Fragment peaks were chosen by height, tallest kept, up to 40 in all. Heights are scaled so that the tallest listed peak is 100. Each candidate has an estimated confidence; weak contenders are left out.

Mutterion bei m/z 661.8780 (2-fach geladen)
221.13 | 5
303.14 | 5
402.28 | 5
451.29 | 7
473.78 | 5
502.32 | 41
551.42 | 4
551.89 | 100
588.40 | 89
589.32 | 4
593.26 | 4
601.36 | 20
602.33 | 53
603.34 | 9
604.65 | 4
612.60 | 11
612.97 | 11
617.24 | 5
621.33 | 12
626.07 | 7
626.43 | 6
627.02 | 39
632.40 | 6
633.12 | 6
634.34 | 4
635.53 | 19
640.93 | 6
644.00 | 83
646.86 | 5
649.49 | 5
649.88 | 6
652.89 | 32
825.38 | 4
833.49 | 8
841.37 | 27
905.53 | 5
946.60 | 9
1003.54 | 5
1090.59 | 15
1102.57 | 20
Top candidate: (tmtpro)-GETQILGVTT
Reliability: 0.90
Close rivals: -
PTMs: a TMTpro tag on the N-terminus; Molecular formula: C51[13C]7H100N12[15N]2O20; Precursor error: +0.0 ppm; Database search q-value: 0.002; Species: Streptomyces formicae; Peptide ends: one end was not made by the enzyme; Residues whose order the peaks leave open: G1-I5
Ions assigned: 221.13: y2, 303.14: y3-NH3, 652.89: prec-H2O(2+), 833.49: b5, 946.60: b6, 1003.54: b7, 1102.57: b8

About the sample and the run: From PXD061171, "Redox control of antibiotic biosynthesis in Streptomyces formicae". Organism: Streptomyces formicae. Conditions of this sample: material: whole-cell biomass; medium: SFM agar; time: 5 days growth. enzyme=trypsin. Precursors were fragmented using CID; instrument: Orbitrap Eclipse. Fragment tolerance: 0.5 m/z.